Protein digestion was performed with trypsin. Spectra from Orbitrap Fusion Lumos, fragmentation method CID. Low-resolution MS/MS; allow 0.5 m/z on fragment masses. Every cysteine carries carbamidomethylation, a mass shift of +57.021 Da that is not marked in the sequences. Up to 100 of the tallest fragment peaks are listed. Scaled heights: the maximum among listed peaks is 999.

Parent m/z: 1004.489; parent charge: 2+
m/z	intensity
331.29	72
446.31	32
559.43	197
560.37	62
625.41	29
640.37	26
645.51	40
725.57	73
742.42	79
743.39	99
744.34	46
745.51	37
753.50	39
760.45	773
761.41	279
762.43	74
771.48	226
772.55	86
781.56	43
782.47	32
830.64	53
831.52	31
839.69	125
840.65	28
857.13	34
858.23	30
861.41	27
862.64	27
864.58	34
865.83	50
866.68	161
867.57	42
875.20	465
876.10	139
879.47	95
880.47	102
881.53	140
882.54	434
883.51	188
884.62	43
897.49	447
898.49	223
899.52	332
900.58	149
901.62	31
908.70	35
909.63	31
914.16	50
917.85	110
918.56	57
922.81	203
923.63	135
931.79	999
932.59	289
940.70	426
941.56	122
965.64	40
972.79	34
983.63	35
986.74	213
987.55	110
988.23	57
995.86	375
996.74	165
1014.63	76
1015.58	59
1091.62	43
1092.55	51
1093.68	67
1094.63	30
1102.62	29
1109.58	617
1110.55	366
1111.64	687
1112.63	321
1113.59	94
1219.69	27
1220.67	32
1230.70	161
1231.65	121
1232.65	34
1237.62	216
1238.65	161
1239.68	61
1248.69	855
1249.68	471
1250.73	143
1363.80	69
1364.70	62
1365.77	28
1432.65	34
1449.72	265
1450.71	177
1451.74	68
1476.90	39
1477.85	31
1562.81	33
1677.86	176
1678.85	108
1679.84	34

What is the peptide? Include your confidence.
KMNGTLDHPDQPDLDAIK
Posterior probability: 0.99

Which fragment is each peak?
m/z 331.29: y3
m/z 446.31: y4
m/z 559.43: y5
m/z 560.37: y5+i
m/z 645.51: b6
m/z 742.42: b7-H2O
m/z 743.39: b7-NH3
m/z 744.34: b7-NH3+i
m/z 753.50: y7-H2O
m/z 760.45: b7
m/z 761.41: b7+i
m/z 771.48: y7
m/z 772.55: y7+i
m/z 839.69: b15^2
m/z 875.20: y16^2 or b16^2
m/z 879.47: b8-H2O
m/z 880.47: b8-NH3
m/z 881.53: y8-H2O
m/z 882.54: y8-NH3
m/z 883.51: y8-NH3+i
m/z 897.49: b8
m/z 898.49: b8+i
m/z 899.52: y8
m/z 900.58: y8+i
m/z 931.79: b17^2 or y17-H2O^2
m/z 940.70: y17^2
m/z 995.86: parent-H2O^2
m/z 1014.63: y9
m/z 1015.58: y9+i
m/z 1091.62: b10-H2O
m/z 1092.55: b10-NH3
m/z 1093.68: y10-H2O
m/z 1109.58: b10
m/z 1110.55: b10+i
m/z 1111.64: y10
m/z 1112.63: y10+i
m/z 1219.69: b11-H2O
m/z 1220.67: b11-NH3
m/z 1230.70: y11-H2O
m/z 1237.62: b11
m/z 1238.65: b11+i
m/z 1248.69: y11
m/z 1249.68: y11+i
m/z 1363.80: y12
m/z 1364.70: y12+i
m/z 1432.65: b13-NH3
m/z 1449.72: b13
m/z 1450.71: b13+i
m/z 1476.90: y13
m/z 1477.85: y13+i
m/z 1562.81: b14
m/z 1677.86: b15
m/z 1678.85: b15+i

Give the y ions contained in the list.
y3, y4, y5, y7, y8, y9, y10, y11, y12, y13 and y17.

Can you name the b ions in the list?
b6, b7, b8, b10, b11, b13, b14 and b15.

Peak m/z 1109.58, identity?
m/z 1109.58 represents b10, namely the first 10 residues (KMNGTLDHPD), charge 1+.

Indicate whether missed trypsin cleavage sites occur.
Cleavage did not occur after K1; the total is 1.